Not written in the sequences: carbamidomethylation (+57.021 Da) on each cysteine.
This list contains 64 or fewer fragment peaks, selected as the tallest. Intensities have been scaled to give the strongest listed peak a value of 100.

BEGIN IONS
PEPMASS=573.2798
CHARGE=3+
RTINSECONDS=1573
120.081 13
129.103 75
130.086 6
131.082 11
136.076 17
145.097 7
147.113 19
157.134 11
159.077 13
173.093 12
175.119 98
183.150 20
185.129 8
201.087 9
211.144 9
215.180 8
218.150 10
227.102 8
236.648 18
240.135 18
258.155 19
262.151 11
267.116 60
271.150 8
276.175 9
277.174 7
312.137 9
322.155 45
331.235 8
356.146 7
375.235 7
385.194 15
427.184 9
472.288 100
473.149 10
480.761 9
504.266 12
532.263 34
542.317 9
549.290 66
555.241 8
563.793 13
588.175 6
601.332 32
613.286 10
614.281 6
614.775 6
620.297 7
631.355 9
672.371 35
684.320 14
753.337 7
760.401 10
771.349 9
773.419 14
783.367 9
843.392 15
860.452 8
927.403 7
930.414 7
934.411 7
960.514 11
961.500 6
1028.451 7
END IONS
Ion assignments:
mz,ion
175.119,y1
262.151,y2
375.235,y3
472.288,y4
236.648,y4++
601.332,y5
672.371,y6
773.419,y7
860.452,y8
613.286,b5
684.320,b6
771.349,b7
240.135,b2-H2O
753.337,b7-H2O
927.403,b9-H2O
1028.451,b10-H2O
614.775,b12-H2O++
356.146,internal-EPE
427.184,internal-PEEA
Top hit: KEPEEASSSTAEPISR 99%
Molecular formula: C70H116N20O30 | Theoretical neutral mass: 1716.8166 Da | Precursor error: +0.6 ppm | Explained intensity: 38% | Bond coverage: 11 of 15 | Source protein: SnoaL-like domain-containing protein (Esi_0002_0309, D7FQE3) | Organism: Ectocarpus siliculosus | Order taken from the database: K1-E5

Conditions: Source species: Ectocarpus siliculosus. Recorded for this sample: strain: Ec32; material: histones from isolated nuclei; extract: acid-extracted histones, SDS-PAGE gel band, protease digest. Cleavage enzyme: trypsin. Fragmentation by HCD; spectra measured on Q Exactive HF-X.